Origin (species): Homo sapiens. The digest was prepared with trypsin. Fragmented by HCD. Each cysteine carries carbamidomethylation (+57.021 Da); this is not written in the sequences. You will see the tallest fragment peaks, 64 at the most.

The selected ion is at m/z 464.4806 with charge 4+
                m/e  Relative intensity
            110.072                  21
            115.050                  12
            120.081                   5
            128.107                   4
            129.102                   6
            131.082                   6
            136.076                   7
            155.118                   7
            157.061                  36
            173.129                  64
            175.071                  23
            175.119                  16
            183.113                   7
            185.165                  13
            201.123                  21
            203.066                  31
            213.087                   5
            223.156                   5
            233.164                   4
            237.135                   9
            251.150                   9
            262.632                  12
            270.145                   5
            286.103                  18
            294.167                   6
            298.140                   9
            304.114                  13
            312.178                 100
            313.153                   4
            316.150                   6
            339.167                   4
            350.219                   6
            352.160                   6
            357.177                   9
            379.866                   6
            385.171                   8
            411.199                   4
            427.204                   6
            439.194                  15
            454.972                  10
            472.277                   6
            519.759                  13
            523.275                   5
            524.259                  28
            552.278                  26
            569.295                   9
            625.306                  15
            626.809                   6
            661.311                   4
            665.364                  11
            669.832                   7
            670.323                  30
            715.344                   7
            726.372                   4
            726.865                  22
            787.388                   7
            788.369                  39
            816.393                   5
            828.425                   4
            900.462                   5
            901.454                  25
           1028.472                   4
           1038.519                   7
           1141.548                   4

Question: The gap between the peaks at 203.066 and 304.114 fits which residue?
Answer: Gap 101.048: threonine (T), residue mass 101.048.

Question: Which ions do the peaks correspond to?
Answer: imm(H) (110.072), imm(Y) (136.076), internal TV-CO (173.129), a_2 (175.071), y_1 (175.119), internal TV-H2O (183.113), internal TV (201.123), b_2 (203.066), internal PN(deam) (213.087), internal HL-CO (223.156), internal VH (237.135), internal HL (251.150), y_4^2 (262.632), b_3-H2O (286.103), y_2-H2O (294.167), internal DTV-H2O (298.140), b_3 (304.114), y_2 (312.178), y_5^2 (313.153), internal DTV (316.150), internal VHL (350.219), internal DVH (352.160), y_9^3 (379.866), b_4-H2O (385.171), y_3 (427.204), internal SDVH (439.194), y_8^2 (519.759), y_4 (524.259), y_9^2 (569.295), y_5 (625.306), y_10^2 (626.809), y_11-H2O^2 (661.311), y_11^2 (670.323), y_12^2 (726.865), y_6 (788.369), y_7 (901.454), y_8 (1038.519)

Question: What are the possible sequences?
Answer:
* SDTVLSDVHLYTPN(deam)HR | secure